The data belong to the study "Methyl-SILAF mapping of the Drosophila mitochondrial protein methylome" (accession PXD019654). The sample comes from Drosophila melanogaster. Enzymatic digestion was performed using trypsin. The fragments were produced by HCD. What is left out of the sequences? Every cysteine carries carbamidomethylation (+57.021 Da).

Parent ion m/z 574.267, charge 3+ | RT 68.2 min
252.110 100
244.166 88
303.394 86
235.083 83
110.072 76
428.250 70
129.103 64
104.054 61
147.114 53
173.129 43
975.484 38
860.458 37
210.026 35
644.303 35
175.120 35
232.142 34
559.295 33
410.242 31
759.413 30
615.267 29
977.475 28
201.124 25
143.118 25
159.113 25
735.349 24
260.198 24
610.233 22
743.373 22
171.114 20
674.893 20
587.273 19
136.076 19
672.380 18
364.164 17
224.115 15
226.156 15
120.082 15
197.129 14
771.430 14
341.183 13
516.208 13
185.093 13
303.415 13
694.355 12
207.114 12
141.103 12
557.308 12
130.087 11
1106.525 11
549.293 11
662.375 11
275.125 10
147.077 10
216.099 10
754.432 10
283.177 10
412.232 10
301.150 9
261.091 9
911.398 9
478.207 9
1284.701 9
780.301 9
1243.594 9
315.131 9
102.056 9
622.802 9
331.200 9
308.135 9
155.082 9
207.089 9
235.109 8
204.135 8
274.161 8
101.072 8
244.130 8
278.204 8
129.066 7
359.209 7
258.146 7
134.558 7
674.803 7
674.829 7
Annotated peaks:
* 252.110 = b(2)
* 244.166 = y(2)
* 235.083 = b(2)-NH3
* 110.072 = immonium H
* 428.250 = y(4)
* 129.103 = y(1)-H2O
* 104.054 = immonium M
* 147.114 = y(1)
* 173.129 = internal-SI-CO
* 975.484 = y(9)
* 860.458 = y(8)
* 559.295 = y(5)
* 410.242 = y(4)-H2O
* 759.413 = y(7)
* 615.267 = b(5)
* 201.124 = internal-SI
* 735.349 = y(13) 2+
* 610.233 = internal-PEHMD
* 587.273 = a(5)
* 672.380 = y(6)
* 364.164 = internal-HPE
* 224.115 = a(2)
* 226.156 = y(2)-H2O
* 516.208 = b(9)-H2O 2+
* 185.093 = internal-PS
* 130.087 = y(1)-NH3
* 1106.525 = y(10)
* 478.207 = b(4)
* 1243.594 = y(11)
* 102.056 = immonium E
* 331.200 = y(3)
* 308.135 = b(5) 2+
Shortlist:
* NHPEHMDTSIMPSPK: 99%
Modified residues: none; Formula: C72H113N21O24S2; Monoisotopic mass: 1719.7709 Da; Matched intensity: 58%; Bonds covered: 12 of 14; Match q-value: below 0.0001; From protein: Glycerol-3-phosphate dehydrogenase [NAD(+)], cytoplasmic (Gpdh1, P13706); Location: 345-359; Neutral mass: 1719.779 Da; Residues whose order the peaks leave open: N1-H2, P3-E4